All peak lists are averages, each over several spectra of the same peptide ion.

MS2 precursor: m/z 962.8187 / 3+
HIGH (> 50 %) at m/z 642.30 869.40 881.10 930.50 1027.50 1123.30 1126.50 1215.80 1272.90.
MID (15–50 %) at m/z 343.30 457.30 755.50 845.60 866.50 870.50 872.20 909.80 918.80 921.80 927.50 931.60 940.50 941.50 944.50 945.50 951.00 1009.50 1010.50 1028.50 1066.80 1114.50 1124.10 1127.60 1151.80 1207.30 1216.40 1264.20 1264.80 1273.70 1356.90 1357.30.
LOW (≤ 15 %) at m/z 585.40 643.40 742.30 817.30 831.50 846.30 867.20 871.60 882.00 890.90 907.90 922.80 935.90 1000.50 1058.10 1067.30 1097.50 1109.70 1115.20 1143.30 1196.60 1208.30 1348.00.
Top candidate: VNIKPSDVDEVFM(ox)GNVVSANLGQNPAR
Conf.: 99%
Calculated mass: 2885.4342 Da | Share of listed intensity explained: 64% | Organism: Schizosaccharomyces pombe
Peak identities:
mz,ion
1272.90,b24++
1027.50,y10+
1215.80,b23++
1126.50,y11+
930.50,b17++
881.10,b16++
642.30,y6+
1123.30,b21++
869.40,y8+
1216.40,y23++
457.30,y4+
940.50,y9+
1127.60,y11+ M+1
1028.50,y10+ M+1
1356.90,b26++
1009.50,b19++ or y10-H2O+
755.50,y7+
870.50,y8+ M+1
941.50,y9+ M+1
343.30,y3+
1151.80,b22++
1097.50,b10+
1196.60,b11+
643.40,y6+ M+1
831.50,b15++
585.40,y5+
1067.30,y20++
1000.50,b19-H2O++

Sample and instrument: The material is from Schizosaccharomyces pombe. The technique used to fragment the peptides was CID. Fragment masses are of low resolution, good to about 0.5 m/z.